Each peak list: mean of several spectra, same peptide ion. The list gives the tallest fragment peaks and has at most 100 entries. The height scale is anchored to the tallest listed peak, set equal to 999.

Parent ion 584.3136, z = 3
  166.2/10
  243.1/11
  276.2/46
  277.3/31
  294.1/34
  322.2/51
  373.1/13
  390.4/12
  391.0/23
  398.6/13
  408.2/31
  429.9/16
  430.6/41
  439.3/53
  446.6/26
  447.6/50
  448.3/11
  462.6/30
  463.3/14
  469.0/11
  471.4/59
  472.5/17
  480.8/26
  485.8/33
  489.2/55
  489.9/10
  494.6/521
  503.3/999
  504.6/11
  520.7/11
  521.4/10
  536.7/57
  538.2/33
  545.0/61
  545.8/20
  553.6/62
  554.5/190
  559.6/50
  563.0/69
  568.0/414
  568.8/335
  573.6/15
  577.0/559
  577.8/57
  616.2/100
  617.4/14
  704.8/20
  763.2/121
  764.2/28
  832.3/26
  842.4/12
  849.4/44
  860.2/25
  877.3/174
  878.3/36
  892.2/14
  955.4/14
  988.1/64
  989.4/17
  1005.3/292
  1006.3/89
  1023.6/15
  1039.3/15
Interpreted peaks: 430.6 [b_7++], 485.8 [b_8-H2O++], 494.6 [b_8++], 568.0 [b_9++], 616.2 [y_5], 763.2 [y_6], 764.2 [y_6 M+1], 860.2 [b_7]
Assignment: ELVEEFLQFLQLDK
Posterior probability: 90%
Modified residues: none
Intensity explained: 24%
Bonds covered: 3 of 13
Stretches of unproven order: E1-L7, L10-K14

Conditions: The sample material stems from Rattus norvegicus. Which fragmentation method? CID. MS2 resolution: low (0.5 m/z tolerance).